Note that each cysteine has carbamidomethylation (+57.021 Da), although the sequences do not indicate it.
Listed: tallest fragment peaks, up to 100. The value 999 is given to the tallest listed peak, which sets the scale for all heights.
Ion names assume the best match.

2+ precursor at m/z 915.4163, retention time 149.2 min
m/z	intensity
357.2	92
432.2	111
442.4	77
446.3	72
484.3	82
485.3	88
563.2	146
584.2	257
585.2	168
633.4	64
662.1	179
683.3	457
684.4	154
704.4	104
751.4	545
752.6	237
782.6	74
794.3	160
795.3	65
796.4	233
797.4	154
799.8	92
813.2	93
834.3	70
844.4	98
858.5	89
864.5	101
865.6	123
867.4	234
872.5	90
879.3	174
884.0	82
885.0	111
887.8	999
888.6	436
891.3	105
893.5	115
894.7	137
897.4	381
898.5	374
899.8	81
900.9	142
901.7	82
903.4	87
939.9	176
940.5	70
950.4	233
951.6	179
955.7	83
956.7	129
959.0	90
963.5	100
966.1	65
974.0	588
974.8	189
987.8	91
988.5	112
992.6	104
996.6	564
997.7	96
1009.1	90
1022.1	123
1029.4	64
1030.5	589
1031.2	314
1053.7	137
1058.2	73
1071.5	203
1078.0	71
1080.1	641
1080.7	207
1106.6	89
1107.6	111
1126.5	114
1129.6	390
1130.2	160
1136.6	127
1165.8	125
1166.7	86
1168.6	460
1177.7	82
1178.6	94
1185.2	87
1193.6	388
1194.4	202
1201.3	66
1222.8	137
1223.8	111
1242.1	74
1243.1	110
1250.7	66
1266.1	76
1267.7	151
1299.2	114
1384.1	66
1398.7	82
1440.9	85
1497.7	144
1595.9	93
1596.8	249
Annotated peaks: 446.3: y4+, 704.4: y6+, 867.4: y7+, 1053.7: y8+, 1168.6: y9+, 1267.7: y10+, 1398.7: y11+, 432.2: b4+, 563.2: b5+, 662.1: b6+, 963.5: b8+, 1126.5: b9+, 1497.7: b12+, 1596.8: b13+, 1250.7: y10-NH3+, 834.3: y14-H2O++
Peptide call: [+43.0058]-TSAEMVDWYEELVSK (0.40)

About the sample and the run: The biological source of the sample is Bacillus subtilis subsp. subtilis str. 168. Recorded for this sample: strain: 168 trp+; material: cells; extract: Lys-C digest; method: LTQ Orbitrap Elite, CID. Fragmentation was carried out by CID. MS2 resolution: low (0.5 m/z tolerance).